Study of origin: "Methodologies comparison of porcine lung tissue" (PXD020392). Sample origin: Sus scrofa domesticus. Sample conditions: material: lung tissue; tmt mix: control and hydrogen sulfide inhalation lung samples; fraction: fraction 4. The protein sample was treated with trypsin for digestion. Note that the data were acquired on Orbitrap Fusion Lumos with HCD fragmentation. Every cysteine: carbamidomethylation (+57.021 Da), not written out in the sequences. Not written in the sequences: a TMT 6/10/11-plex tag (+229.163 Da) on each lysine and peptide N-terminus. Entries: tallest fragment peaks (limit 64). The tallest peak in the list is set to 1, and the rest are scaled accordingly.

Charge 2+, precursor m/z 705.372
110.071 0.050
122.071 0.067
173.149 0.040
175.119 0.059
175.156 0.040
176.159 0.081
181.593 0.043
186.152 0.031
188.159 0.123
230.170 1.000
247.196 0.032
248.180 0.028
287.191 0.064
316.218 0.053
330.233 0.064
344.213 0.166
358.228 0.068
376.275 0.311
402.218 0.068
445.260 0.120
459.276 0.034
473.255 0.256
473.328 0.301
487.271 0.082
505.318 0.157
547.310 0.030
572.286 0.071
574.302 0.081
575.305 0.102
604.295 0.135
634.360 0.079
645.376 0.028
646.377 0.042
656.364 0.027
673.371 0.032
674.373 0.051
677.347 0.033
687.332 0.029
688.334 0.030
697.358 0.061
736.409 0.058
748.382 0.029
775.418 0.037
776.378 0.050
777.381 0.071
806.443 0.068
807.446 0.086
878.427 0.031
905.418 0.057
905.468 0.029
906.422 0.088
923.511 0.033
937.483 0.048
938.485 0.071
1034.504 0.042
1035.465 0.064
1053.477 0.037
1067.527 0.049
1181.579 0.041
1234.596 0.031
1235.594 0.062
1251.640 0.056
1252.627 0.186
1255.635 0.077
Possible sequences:
1. NEMTAEEK [0.99]
Modified residues: only the fixed ones
Matched intensity: 46%
Backbone bonds with an ion: 6 of 7
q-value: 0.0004
Protein's organism: Sus scrofa
Residues whose order the peaks leave open: T4-A5
Fragment ions:
230.17 → tag ion
316.22 → a1
344.21 → b1
376.28 → y1
445.26 → a2
473.26 → b2
505.32 → y2
604.30 → b3
634.36 → y3
687.33 → b4-H2O
748.38 → a5
776.38 → b5
806.44 → y5
905.42 → b6
937.48 → y6